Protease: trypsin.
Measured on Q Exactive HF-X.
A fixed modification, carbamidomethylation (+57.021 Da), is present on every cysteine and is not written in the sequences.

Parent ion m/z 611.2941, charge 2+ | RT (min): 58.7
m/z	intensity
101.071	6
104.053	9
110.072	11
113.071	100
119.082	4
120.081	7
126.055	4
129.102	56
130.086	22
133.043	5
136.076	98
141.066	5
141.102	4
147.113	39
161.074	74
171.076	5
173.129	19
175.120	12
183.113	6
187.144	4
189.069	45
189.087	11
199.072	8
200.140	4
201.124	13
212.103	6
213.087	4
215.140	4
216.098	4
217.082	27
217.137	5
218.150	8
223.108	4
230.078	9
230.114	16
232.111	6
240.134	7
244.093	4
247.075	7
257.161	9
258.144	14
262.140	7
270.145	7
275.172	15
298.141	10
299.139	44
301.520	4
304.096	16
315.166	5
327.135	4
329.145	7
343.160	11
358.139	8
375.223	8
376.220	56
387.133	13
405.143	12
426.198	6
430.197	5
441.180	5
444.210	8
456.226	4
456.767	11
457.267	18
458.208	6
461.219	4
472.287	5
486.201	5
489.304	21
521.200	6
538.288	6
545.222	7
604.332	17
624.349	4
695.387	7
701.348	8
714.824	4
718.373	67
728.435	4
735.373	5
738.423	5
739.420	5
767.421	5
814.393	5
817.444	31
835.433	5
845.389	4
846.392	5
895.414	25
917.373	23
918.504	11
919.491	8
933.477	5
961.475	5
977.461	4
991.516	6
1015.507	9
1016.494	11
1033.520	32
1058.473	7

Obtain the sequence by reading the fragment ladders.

A neutral mass of 1220.574 Da follows from the precursor at m/z 611.2941 with charge 2+.

y-ion ladder, read starting at the C-terminus, from H2O plus a proton (19.018):
y1 147.113: +128.095 = K
y2 275.172: +128.059 = Q
y3 376.220: +101.048 = T
y4 489.304: +113.084 = L/I
y5 604.332: +115.028 = D
y6 718.373: +114.041 = N
y7 817.444: +99.071 = V
y9 1033.520: +216.076 = possibly D + T, or E + S
MH+ - last y ion: 188.06 = possibly G + M, or S + T

The b series goes from the N-terminus, and its starting value is a proton (1.007):
b2 189.069: +188.062 = possibly G + M, or S + T
b3 304.096: +115.027 = D
b4 405.143: +101.047 = T

The steps fix [188.062]DTVNDLTQK, where a mass stands for residues that they leave open. L = Leu or Ile.

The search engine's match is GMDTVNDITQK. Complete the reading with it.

- GM: calculated 188.062, observed 188.062
Whole peptide: calculated 1220.571 Da, measured 1220.574.

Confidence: secure
Peak annotations: 101.071 [imm. Q], 104.053 [imm. M], 129.102 [y1-18], 130.086 [y1-17], 147.113 [y1], 161.074 [a2], 189.069 [b2], 257.161 [y2-18], 258.144 [y2-17], 275.172 [y2], 304.096 [b3], 315.166 [TVN internal], 329.145 [VND internal], 343.160 [NDI internal], 376.220 [y3], 387.133 [b4-18], 405.143 [b4], 430.197 [DTVN internal], 444.210 [NDIT internal], 486.201 [b5-18], 489.304 [y4], 604.332 [y5], 701.348 [y6-17], 718.373 [y6], 817.444 [y7], 1015.507 [y9-18], 1016.494 [y9-17], 1033.520 [y9]